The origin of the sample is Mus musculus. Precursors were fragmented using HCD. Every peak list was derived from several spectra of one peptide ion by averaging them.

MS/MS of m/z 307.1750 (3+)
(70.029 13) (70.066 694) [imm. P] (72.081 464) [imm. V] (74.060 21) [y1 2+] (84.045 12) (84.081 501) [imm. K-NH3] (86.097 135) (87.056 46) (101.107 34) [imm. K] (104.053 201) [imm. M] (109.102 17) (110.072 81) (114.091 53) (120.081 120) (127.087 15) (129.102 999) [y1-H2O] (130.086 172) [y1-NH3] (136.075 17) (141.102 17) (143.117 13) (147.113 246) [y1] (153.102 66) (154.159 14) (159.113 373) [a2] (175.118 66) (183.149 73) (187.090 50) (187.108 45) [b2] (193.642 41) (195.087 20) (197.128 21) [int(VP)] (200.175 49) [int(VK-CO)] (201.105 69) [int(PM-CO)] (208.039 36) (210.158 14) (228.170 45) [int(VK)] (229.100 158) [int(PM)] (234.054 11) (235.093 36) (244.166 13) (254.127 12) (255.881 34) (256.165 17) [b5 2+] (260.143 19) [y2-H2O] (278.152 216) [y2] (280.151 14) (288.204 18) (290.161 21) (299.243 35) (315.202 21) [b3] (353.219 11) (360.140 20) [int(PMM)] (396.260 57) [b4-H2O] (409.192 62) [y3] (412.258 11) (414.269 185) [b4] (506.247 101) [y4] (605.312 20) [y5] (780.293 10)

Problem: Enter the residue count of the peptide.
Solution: Length: 8 residues.

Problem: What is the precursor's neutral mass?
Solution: 918.503 Da, obtained as 3 × (m/z − 1.00728).

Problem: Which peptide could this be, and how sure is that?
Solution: SVKVPMMK
Est. probability: 0.99

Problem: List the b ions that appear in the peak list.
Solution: b2, b3, b4 and b5.